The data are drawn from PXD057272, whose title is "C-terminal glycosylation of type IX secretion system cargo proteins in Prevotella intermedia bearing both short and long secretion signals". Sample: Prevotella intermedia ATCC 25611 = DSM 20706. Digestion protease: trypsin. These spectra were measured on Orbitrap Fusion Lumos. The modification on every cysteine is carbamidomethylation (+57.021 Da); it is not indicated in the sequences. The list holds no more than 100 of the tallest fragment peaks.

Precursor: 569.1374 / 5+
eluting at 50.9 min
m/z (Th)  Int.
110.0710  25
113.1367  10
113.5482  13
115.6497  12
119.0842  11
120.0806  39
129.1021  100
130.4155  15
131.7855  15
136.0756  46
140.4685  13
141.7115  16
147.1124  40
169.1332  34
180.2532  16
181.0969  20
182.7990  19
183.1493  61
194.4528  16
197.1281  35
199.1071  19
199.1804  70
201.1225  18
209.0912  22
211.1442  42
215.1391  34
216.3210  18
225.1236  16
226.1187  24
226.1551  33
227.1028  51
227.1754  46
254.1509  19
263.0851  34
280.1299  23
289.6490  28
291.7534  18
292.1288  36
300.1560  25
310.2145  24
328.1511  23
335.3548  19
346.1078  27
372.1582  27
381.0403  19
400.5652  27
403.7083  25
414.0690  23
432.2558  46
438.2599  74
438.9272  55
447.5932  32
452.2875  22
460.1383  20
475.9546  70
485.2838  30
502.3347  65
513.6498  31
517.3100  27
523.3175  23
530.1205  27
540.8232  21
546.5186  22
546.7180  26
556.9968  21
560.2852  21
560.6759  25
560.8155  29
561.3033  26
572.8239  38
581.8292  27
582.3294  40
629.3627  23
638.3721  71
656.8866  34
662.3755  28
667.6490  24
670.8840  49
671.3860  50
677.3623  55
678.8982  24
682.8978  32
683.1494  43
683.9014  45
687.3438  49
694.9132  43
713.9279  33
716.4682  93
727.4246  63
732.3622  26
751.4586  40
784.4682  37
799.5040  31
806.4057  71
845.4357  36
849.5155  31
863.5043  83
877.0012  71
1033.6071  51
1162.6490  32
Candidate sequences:
1) LPETIHVEPKPVIIIEGIM[Oxidation]TLLNKK | 90%
Elemental formula: C131H225N31O36S
Calculated mass: 2840.6449 Da
Precursor mass error: +2.0 ppm
Explained intensity: 42%
Backbone bonds with an ion: 12 of 24
From protein: Uridine kinase (udk, A0A2G9IEV2)
Precursor neutral mass: 2840.651 Da
Order not shown by the fragments: E3-K10, P11-V12, G17-I18, T20-L21, L22-K24
Identified fragments:
| m/z | ion |
|---|---|
| 110.0710 | H immonium |
| 129.1021 | y1-18 |
| 147.1124 | y1 |
| 183.1493 | a2 |
| 211.1442 | b2 |
| 300.1560 | internal IEG |
| 310.2145 | internal PVI |
| 328.1511 | internal PET |
| 432.2558 | y7^2+ |
| 447.5932 | b12^3+ |
| 485.2838 | b13^3+ |
| 502.3347 | y4 |
| 517.3100 | y9^2+ |
| 546.5186 | y24^5+ |
| 546.7180 | y24^5+ isotope |
| 560.6759 | b15^3+ |
| 572.8239 | b10^2+ |
| 581.8292 | y10^2+ |
| 582.3294 | y10^2+ isotope |
| 629.3627 | y11-18^2+ |
| 638.3721 | y11^2+ |
| 662.3755 | b12-17^2+ |
| 670.8840 | b12^2+ |
| 671.3860 | b12^2+ isotope |
| 677.3623 | internal PETIHV |
| 694.9132 | y12^2+ |
| 716.4682 | y6 |
| 727.4246 | b13^2+ |
| 751.4586 | y13^2+ |
| 799.5040 | y7-64 |
| 849.5155 | y15^2+ |
| 863.5043 | y7 |
| 1033.6071 | y9 |
| 1162.6490 | y10 |